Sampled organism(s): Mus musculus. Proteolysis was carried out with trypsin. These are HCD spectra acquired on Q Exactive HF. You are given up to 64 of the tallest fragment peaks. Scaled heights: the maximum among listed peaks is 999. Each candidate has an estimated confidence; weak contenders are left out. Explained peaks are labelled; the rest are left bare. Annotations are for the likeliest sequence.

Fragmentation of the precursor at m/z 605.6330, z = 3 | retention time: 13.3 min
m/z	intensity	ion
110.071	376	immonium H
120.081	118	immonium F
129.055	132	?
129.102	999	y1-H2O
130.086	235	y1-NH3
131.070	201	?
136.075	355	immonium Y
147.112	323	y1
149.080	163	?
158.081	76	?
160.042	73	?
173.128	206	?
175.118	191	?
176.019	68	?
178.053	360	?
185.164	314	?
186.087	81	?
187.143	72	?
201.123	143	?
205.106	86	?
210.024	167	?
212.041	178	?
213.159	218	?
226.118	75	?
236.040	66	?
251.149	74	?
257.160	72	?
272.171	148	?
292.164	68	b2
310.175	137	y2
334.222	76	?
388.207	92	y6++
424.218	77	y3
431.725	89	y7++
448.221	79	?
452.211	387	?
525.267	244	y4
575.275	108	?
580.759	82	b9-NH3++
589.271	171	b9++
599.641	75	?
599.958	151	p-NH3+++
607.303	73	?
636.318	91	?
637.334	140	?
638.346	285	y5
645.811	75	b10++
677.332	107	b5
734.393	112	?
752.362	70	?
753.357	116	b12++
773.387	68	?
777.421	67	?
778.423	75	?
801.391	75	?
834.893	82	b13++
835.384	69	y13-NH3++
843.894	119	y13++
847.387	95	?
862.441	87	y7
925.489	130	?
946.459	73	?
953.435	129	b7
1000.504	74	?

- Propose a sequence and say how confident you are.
  1. KYNRDFESHITNYK (prob. 99%)

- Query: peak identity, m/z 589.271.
  m/z 589.271 is b9++: the first 9 residues (KYNRDFESH), charge 2+.

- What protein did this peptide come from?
  Eukaryotic translation initiation factor 3 subunit C (Eif3c, Q8R1B4), residues 147 to 160.